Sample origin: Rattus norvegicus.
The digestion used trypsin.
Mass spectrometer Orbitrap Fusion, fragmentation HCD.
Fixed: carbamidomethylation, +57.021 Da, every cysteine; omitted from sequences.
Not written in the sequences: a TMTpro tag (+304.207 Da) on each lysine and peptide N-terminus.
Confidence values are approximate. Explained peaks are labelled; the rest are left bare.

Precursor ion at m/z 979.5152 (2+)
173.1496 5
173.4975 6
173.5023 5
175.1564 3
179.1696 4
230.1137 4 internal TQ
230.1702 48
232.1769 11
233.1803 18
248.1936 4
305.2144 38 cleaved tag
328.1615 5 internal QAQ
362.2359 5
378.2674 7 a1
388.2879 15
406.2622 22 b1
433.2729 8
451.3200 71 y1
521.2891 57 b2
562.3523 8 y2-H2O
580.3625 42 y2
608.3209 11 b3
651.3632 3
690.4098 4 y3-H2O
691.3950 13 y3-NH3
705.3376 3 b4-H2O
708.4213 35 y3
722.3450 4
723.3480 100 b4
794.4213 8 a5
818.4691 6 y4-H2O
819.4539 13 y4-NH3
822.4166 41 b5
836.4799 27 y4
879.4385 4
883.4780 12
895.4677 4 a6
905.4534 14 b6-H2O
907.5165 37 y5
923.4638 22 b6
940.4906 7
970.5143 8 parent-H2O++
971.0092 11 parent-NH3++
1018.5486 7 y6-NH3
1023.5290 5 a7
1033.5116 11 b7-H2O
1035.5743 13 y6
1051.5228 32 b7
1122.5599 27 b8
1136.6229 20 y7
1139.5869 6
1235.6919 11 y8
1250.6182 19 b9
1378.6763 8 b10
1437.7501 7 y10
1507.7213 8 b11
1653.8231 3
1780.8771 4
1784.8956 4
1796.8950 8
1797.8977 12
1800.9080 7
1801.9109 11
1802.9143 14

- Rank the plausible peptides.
  TDSDVTQAQQEK
Confidence: 99%
Not ruled out: none

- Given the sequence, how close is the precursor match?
  The expected m/z is 979.5197, making the error -4.6 ppm.

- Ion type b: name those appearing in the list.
  b1, b2, b3, b4, b5, b6, b7, b8, b9, b10 and b11.